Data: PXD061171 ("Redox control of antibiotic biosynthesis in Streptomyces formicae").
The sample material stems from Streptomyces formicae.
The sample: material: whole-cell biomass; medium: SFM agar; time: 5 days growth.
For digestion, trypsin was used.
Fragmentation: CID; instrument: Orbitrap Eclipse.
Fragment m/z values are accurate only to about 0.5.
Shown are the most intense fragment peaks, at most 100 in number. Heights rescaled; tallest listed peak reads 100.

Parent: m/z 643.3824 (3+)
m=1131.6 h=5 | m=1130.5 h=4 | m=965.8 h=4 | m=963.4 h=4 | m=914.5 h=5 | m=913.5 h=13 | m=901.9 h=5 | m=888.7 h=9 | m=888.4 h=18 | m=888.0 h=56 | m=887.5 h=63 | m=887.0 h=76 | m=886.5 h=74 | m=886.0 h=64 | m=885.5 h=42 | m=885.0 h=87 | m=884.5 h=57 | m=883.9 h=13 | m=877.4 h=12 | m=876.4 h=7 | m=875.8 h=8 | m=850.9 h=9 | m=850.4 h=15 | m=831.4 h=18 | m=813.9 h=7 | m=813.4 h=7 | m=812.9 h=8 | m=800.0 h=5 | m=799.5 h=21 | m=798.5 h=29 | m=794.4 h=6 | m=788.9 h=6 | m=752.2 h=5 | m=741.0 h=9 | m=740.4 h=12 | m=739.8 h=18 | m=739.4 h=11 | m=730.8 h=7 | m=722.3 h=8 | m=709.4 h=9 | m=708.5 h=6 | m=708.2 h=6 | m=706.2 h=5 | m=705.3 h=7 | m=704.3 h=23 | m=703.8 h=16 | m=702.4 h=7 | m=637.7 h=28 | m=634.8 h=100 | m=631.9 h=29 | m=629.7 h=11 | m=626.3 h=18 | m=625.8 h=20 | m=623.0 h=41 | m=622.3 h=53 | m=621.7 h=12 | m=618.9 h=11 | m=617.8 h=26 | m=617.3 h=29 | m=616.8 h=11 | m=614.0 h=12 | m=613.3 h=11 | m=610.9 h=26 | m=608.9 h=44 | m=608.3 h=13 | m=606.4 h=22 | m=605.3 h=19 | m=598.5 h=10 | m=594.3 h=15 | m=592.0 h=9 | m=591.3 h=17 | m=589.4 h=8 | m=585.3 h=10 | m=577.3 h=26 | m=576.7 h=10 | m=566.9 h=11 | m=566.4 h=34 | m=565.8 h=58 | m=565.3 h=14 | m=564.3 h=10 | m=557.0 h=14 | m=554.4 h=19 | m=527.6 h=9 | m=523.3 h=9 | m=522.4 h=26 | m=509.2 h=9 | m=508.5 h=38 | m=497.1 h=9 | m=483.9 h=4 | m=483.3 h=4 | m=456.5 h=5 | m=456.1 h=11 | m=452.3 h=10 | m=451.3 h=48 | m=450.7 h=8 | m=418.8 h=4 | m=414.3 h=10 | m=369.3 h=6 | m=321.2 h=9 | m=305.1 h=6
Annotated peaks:
451.3: y1 +K[TMTpro]
522.4: y2 +A
798.5: y4 +LY
913.5: y5 +D
369.3: b1^2+ +[TMTpro]-K[TMTpro]
508.5: b3^2+ +YD
1130.5: b4 +D
565.8: b4^2+
622.3: b5^2+ +L
739.4: b7^2+ +YA
637.7: precursor-18^3+
452.3: y1 isotope
523.3: y2 isotope
914.5: y5 isotope
Candidate peptides:
  [TMTpro]-K[TMTpro]YDDLYAK[TMTpro] [99%]
Elemental formula: C71[13C]21H145N13[15N]6O24
Calculated mass: 1927.1236 Da
Precursor error: +0.9 ppm
Bonds covered: 6 of 7
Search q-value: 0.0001
Protein: Oligopeptide ABC transporter, periplasmic oligopeptide-binding protein OppA (KY5_5861c, A0A291QGP2)
Position in protein: 505-512
Taxon: Streptomyces formicae
Observed mass: 1927.125 Da